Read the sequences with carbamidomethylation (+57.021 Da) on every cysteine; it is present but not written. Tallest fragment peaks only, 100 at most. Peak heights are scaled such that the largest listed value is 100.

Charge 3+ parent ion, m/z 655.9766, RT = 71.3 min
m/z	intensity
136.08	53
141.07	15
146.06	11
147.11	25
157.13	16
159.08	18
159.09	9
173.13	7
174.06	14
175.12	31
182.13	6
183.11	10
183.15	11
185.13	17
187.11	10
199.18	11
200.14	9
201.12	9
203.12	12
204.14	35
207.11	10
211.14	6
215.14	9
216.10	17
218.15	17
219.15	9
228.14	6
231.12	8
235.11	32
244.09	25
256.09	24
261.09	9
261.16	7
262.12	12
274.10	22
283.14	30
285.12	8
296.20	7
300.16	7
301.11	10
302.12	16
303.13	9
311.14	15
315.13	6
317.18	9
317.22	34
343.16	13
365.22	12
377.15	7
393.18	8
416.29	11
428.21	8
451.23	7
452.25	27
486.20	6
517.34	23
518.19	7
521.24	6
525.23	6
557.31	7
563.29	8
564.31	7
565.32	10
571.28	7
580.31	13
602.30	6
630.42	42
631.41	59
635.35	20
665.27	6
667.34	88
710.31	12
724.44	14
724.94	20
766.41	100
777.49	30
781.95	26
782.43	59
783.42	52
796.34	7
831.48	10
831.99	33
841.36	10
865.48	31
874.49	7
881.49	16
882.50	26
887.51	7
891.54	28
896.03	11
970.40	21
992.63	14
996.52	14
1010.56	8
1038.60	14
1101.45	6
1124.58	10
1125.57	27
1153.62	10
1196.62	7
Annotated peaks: imm Y 136.08, y1 147.11, y3(2+) 183.11, y2-18 200.14, y2-17 201.12, y2 218.15, a2 283.14, internal-SQS-18 285.12, internal-DQG 301.11, internal-SQS 303.13, b2 311.14, internal-VDQ 343.16, y3 365.22, y4 452.25, b4 525.23, y10(2+) 563.29, y5 580.31, y6 667.34, b6 710.31, y7 766.41, b7 841.36, y8 865.48, b8 970.40, y9 996.52, b9 1101.45, y10 1125.57
Assignment: YFVDQGMEMVVSQSFAK
Reliability: confident, 99%
Mods: none
Formula: C88H132N20O27S2
Calculated monoisotopic mass: 1964.9012 Da
Precursor error: +3.4 ppm
Explained intensity: 34%
Cleavages seen: 13 of 16
Stretches of unproven order: Y1-F2, V3-D4, Q5-G6
Likely also present: LADQVFALFER/2 at m/z 654.85, with y1 175.12, b2 185.13, b3 300.16, b4 428.21, y3 451.23, y5 635.35, y7 881.49, y9 1124.58

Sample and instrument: Digested with trypsin. The peptide ions were fragmented by HCD.